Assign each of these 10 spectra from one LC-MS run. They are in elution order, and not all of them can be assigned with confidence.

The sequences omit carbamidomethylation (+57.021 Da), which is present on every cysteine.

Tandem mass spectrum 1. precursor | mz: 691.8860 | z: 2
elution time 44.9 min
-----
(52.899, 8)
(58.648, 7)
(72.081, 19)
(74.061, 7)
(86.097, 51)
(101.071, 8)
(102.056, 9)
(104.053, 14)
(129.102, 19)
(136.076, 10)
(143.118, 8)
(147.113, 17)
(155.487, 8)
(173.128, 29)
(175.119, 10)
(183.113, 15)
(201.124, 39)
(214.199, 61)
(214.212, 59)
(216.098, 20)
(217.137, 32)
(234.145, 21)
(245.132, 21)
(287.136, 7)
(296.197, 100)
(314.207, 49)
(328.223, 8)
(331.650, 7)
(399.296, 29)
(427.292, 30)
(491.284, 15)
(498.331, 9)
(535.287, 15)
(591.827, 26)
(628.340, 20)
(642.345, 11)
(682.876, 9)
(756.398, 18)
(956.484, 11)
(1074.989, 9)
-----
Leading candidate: VTLIAEGAHGSLSK
Chance of being right: 99%
Competing matches: none in contention
Fragment assignments: 147.113 [y1] | 234.145 [y2] | 491.284 [y5] | 628.340 [y6] | 756.398 [y8] | 956.484 [y10] | 535.287 [y11^2] | 591.827 [y12^2] | 642.345 [y13^2] | 201.124 [b2] | 314.207 [b3] | 427.292 [b4] | 498.331 [b5] | 129.102 [y1-H2O] | 183.113 [b2-H2O] | 296.197 [b3-H2O] | 173.128 [a2] | 399.296 [a4] | 682.876 [parent-H2O^2] | 328.223 [TLI internal] | 72.081 [immonium V] | 74.061 [immonium T] | 86.097 [immonium L/I] | 102.056 [immonium E]

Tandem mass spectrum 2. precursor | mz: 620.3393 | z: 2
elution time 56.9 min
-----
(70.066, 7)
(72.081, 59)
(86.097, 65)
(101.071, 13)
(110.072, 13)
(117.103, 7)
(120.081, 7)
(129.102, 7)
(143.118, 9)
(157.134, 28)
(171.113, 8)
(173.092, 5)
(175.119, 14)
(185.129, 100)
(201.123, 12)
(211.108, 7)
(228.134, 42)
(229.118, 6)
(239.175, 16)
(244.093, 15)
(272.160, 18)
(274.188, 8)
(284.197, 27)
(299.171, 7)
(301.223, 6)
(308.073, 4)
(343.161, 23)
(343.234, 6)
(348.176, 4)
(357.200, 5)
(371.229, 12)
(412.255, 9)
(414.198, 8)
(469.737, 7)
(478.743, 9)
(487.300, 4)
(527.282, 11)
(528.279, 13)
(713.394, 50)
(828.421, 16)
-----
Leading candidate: IAVQDPENVVR
Chance of being right: 99%
Competing matches: none in contention
Fragment assignments: 175.119 [y1] | 274.188 [y2] | 487.300 [y4] | 713.394 [y6] | 357.200 [y6^2] | 828.421 [y7] | 478.743 [y8^2] | 528.279 [y9^2] | 185.129 [b2] | 284.197 [b3] | 412.255 [b4] | 527.282 [b5] | 469.737 [y8-H2O^2] | 157.134 [a2] | 143.118 [AV-CO internal] | 171.113 [AV internal] | 228.134 [VQ internal] | 244.093 [QD internal] | 299.171 [AVQ internal] | 343.161 [VQD internal] | 414.198 [AVQD internal] | 70.066 [immonium P] | 72.081 [immonium V] | 86.097 [immonium L/I] | 101.071 [immonium Q]

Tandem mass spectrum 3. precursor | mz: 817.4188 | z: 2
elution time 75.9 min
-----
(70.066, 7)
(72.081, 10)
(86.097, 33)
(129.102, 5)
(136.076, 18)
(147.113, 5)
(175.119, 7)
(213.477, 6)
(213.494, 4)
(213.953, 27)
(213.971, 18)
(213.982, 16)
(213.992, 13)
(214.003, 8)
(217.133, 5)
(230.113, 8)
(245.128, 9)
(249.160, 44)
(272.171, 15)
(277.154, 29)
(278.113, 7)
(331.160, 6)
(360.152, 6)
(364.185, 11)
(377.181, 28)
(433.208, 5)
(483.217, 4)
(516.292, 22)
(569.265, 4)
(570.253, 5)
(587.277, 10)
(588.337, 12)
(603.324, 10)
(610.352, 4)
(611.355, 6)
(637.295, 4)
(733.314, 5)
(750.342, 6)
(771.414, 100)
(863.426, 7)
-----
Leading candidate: LYSSGQNIPASPFPR
Chance of being right: 99%
Competing matches: none in contention
Fragment assignments: 175.119 [y1] | 272.171 [y2] | 516.292 [y4] | 603.324 [y5] | 771.414 [y7] | 277.154 [b2] | 364.185 [b3] | 750.342 [b7] | 863.426 [b8] | 433.208 [b4-H2O] | 733.314 [b7-NH3] | 249.160 [a2] | 217.133 [PF-CO internal] | 245.128 [PF internal] | 360.152 [SSGQ internal] | 70.066 [immonium P] | 86.097 [immonium L/I] | 136.076 [immonium Y]

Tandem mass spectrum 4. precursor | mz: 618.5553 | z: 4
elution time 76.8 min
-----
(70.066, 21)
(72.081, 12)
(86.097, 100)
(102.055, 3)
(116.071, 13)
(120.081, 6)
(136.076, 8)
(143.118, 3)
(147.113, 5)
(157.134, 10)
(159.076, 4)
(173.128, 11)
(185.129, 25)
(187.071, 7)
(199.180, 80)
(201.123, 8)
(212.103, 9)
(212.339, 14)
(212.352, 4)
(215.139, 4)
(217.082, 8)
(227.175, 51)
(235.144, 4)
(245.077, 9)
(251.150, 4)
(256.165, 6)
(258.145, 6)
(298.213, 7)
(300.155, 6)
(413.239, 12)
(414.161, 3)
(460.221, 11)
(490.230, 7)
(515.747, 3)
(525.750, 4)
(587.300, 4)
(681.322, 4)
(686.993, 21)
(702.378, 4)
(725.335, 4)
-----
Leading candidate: LLADPNSDESDFTRPGHMVTLR
Chance of being right: 60%
Competing matches: none in contention
Fragment assignments: 686.993 [y18^3] | 725.335 [y19^3] | 227.175 [b2] | 298.213 [b3] | 413.239 [b4] | 199.180 [a2] | 157.134 [LA-CO internal] | 159.076 [AD-CO internal] | 173.128 [VT-CO internal] | 185.129 [LA internal] | 187.071 [AD internal] | 201.123 [VT internal] | 212.103 [PN internal] | 215.139 [TL internal] | 217.082 [ES internal] | 245.077 [DE internal] | 300.155 [LAD internal] | 414.161 [DPNS internal] | 70.066 [immonium P] | 72.081 [immonium V] | 86.097 [immonium L/I] | 102.055 [immonium E] | 120.081 [immonium F]

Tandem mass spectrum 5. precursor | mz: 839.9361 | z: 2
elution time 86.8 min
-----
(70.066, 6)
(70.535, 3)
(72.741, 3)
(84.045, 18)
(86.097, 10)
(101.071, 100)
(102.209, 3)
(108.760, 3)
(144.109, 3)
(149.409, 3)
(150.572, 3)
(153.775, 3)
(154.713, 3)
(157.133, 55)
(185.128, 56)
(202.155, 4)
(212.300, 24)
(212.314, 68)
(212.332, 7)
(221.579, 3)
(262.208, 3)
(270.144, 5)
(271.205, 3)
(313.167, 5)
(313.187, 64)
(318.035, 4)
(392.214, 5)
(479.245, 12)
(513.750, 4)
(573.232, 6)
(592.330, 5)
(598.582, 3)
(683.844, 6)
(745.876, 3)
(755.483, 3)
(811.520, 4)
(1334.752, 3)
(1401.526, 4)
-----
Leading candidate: AIQPSNYAELLSGSTK
Chance of being right: 90%
Competing matches: none in contention
Fragment assignments: 392.214 [y4] | 479.245 [y5] | 592.330 [y6] | 683.844 [y13^2] | 185.128 [b2] | 313.187 [b3] | 157.133 [a2] | 70.066 [immonium P] | 84.045 [immonium E-H2O] | 86.097 [immonium L/I] | 101.071 [immonium Q]

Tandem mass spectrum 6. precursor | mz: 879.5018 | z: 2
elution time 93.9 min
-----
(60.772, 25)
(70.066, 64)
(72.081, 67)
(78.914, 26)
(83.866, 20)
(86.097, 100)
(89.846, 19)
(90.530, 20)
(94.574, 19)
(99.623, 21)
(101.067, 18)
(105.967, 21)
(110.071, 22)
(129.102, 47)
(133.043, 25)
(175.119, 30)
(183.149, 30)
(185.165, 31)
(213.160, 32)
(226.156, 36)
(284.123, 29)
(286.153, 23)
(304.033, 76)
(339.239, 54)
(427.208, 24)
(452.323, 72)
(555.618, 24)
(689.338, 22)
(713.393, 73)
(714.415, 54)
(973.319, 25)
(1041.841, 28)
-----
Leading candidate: KPIIFDPVAIGATPYR
Chance of being right: 90%
Competing matches: none in contention
Fragment assignments: 175.119 [y1] | 226.156 [b2] | 339.239 [b3] | 452.323 [b4] | 714.415 [b6] | 70.066 [immonium P] | 72.081 [immonium V] | 86.097 [immonium L/I]

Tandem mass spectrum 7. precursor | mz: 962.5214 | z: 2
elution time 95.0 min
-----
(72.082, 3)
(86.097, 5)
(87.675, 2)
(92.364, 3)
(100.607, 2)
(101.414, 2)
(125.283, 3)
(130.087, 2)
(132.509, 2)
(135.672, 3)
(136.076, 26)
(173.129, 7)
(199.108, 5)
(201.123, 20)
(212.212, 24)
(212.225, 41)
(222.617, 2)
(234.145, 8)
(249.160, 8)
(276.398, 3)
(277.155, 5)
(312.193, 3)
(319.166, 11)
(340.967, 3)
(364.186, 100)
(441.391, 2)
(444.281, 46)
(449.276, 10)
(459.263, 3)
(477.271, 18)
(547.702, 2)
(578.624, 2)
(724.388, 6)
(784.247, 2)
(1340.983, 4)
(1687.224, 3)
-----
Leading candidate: SIYLPTPTWGNHIPISK
Chance of being right: 90%
Competing matches: none in contention
Fragment assignments: 234.145 [y2] | 444.281 [y4] | 724.388 [y13^2] | 201.123 [b2] | 364.186 [b3] | 477.271 [b4] | 130.087 [y1-NH3] | 459.263 [b4-H2O] | 173.129 [a2] | 449.276 [a4] | 199.108 [PT internal] | 249.160 [IY-CO internal] | 277.155 [IY internal] | 312.193 [LPT internal] | 86.097 [immonium L/I] | 136.076 [immonium Y]

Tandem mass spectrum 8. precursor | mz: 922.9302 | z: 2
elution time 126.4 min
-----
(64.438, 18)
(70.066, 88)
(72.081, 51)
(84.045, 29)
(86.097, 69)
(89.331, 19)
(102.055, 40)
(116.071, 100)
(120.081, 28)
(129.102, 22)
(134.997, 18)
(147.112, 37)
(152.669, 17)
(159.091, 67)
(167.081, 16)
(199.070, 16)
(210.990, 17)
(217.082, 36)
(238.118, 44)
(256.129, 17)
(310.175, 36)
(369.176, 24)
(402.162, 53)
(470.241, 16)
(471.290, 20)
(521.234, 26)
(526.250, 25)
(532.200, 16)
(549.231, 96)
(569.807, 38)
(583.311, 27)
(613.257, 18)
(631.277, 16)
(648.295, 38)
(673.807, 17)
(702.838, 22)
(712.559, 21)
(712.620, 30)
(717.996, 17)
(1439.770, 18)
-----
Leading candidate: DTANFVATAEDLASEYK
Chance of being right: 90%
Competing matches: none in contention
Fragment assignments: 147.112 [y1] | 310.175 [y2] | 526.250 [y4] | 217.082 [b2] | 402.162 [b4] | 549.231 [b5] | 648.295 [b6] | 129.102 [y1-H2O] | 199.070 [b2-H2O] | 532.200 [b5-NH3] | 631.277 [b6-NH3] | 521.234 [a5] | 72.081 [immonium V] | 84.045 [immonium E-H2O] | 86.097 [immonium L/I] | 102.055 [immonium E] | 120.081 [immonium F]

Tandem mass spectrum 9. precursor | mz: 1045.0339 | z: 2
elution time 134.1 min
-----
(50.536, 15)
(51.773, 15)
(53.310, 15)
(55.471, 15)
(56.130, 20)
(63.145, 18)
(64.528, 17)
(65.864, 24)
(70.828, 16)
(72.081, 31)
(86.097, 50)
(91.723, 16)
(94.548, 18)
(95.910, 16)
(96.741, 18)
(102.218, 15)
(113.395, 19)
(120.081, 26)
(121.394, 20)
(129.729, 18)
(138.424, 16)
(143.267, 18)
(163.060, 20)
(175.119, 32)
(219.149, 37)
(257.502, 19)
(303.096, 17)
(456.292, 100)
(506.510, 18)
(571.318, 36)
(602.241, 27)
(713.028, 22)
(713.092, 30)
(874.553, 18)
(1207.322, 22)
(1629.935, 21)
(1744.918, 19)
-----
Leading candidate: LGSDNDLFNSGLATLDPLAR
Chance of being right: 60%
Competing matches: none in contention
Fragment assignments: 175.119 [y1] | 456.292 [y4] | 571.318 [y5] | 602.241 [b6] | 86.097 [immonium L/I] | 120.081 [immonium F]

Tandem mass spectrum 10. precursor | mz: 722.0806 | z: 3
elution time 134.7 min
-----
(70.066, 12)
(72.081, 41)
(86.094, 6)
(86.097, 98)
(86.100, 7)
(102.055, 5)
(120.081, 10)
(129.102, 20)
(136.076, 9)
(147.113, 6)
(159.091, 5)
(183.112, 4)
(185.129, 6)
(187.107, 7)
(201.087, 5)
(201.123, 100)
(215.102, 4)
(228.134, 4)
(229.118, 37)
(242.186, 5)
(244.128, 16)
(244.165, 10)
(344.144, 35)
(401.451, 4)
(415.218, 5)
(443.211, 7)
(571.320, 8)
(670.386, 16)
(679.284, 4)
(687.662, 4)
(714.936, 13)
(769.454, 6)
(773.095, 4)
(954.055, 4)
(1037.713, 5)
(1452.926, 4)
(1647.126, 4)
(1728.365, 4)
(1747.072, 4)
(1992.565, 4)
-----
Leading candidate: DLDVEELIIKNIVVQQAPK
Chance of being right: 90%
Competing matches: none in contention
Fragment assignments: 147.113 [y1] | 244.165 [y2] | 571.320 [y5] | 670.386 [y6] | 769.454 [y7] | 229.118 [b2] | 344.144 [b3] | 443.211 [b4] | 129.102 [y1-H2O] | 201.123 [a2] | 415.218 [a4] | 187.107 [DV-CO internal] | 215.102 [DV internal] | 228.134 [NI internal] | 242.186 [IK internal] | 70.066 [immonium P] | 72.081 [immonium V] | 86.097 [immonium L/I] | 102.055 [immonium E]

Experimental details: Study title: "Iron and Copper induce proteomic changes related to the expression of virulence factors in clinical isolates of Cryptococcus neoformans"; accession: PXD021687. Taxonomy: Cryptococcus neoformans VNI. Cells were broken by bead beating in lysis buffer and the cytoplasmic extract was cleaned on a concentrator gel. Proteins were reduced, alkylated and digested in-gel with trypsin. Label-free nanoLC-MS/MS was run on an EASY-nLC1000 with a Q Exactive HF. Sample conditions: strain: clinical isolate 2807 (VNI); material: cytoplasmic protein extract of yeast cells; medium: minimal medium. Proteolysis: trypsin. Acquired on Q Exactive HF.